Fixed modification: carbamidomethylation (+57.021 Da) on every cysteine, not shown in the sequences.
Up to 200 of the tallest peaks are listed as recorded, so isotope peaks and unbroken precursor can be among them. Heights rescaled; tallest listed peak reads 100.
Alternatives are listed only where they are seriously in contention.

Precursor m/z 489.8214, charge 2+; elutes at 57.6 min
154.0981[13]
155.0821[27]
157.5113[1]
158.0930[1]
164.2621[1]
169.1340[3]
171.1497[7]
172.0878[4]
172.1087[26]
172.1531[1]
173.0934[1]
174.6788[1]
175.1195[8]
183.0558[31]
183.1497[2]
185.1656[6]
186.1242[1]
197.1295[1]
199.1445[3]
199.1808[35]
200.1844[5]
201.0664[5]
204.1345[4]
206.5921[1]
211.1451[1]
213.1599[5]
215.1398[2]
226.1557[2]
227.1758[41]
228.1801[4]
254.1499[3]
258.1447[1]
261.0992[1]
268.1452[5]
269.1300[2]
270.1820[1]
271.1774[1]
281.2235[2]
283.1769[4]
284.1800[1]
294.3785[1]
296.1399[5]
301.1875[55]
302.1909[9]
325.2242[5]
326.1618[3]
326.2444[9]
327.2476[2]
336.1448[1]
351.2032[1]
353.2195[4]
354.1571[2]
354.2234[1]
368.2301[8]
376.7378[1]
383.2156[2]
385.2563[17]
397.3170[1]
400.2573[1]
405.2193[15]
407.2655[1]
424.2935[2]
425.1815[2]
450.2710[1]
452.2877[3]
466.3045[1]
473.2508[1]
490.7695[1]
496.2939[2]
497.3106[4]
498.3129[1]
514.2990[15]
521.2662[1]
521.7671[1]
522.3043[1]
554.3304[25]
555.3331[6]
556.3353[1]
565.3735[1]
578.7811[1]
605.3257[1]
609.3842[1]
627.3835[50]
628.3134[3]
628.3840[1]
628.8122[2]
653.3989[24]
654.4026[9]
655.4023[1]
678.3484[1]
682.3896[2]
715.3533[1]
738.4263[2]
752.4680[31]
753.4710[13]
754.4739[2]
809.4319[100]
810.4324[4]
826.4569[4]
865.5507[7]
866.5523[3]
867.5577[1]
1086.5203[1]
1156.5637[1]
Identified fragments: 204.1345: y(2); 301.1875: y(3); 400.2573: y(4); 497.3106: y(5); 554.3304: y(6); 653.3989: y(7); 752.4680: y(8); 376.7378: y(8)^2; 865.5507: y(9); 227.1758: b(2); 326.2444: b(3); 186.1242: y(2)-18; 283.1769: y(3)-18; 199.1808: a(2); 254.1499: int. VGP; 351.2032: int. GPVP; 353.2195: int. VVGP; 200.1844: a(2)+i; 228.1801: b(2)+i; 284.1800: y(3)-18+i; 302.1909: y(3)+i; 327.2476: b(3)+i; 354.2234: int. VVGP+i; 498.3129: y(5)+i; 555.3331: y(6)+i; 556.3353: y(6)+2i; 654.4026: y(7)+i; 655.4023: y(7)+2i; 753.4710: y(8)+i; 754.4739: y(8)+2i; 866.5523: y(9)+i; 867.5577: y(9)+2i
Interpretation: ILVVGPVPGK
How sure: 99%
Molecular formula: C47H83N11O11; Calculated mass: 977.6274 Da; Error: +0.9 ppm; Intensity explained: 42%; Cleavages seen: 8 of 9; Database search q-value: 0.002; From protein: Cytochrome f (petA, P23577); Protein positions: 143-152; Taxon: Chlamydomonas reinhardtii; Peptide ends: one end was not made by the enzyme

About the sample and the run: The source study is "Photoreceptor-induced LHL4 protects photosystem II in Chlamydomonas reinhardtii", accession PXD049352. The sample analysed here came from Chlamydomonas reinhardtii. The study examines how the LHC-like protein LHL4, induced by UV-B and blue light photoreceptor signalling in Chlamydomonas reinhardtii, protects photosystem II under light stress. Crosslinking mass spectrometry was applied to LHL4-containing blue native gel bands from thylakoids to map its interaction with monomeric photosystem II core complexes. The digestion used trypsin. Measured on Orbitrap Exploris 480.